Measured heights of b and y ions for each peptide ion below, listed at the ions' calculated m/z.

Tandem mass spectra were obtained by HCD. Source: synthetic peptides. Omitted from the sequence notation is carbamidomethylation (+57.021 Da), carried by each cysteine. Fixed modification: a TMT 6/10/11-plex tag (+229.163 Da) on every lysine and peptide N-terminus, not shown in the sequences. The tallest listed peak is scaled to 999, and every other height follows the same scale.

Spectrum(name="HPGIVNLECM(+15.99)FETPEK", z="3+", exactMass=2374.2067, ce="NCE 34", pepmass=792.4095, masses=[301.689, 317.697, 367.229, 376.276, 424.253, 480.795, 505.318, 521.303, 545.316, 602.371, 625.332, 634.387, 698.849, 703.419, 733.456, 832.461, 836.905, 847.499, 960.583, 979.530, 1089.625, 1286.596], heights=[90, 70, 440, 210, 370, 230, 140, 60, 240, 999, 230, 160, 180, 440, 140, 260, 100, 140, 80, 130, 210, 60], assignment=["y3++", "b4++", "b1", "y1", "b6++", "b7++", "y2", "b3", "b8++", "y3", "b9++", "b4", "b10++", "y4", "b5", "y5", "b12++", "b6", "b7", "y6", "b8", "y8"])

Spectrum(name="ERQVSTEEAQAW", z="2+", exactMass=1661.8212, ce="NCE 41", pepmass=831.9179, masses=[205.097, 276.134, 359.213, 465.764, 515.314, 530.285, 594.807, 630.325, 643.372, 694.354, 742.441, 829.473, 930.521, 1059.563, 1188.606, 1259.643, 1387.702], heights=[430, 150, 90, 90, 160, 559, 999, 310, 70, 140, 50, 40, 80, 340, 569, 210, 50], assignment=["y1", "y2", "b1", "b6++", "b2", "b7++", "b8++", "b9++", "b3", "b10++", "b4", "b5", "b6", "b7", "b8", "b9", "b10"])

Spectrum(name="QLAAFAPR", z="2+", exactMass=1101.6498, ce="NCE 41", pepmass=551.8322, masses=[175.119, 272.172, 343.209, 358.229, 471.313, 490.277, 542.350, 561.314, 613.387, 632.352, 745.436, 760.456, 831.493], heights=[899, 270, 90, 529, 370, 80, 619, 140, 999, 230, 310, 519, 160], assignment=["y1", "y2", "y3", "b1", "b2", "y4", "b3", "y5", "b4", "y6", "y7", "b5", "b6"])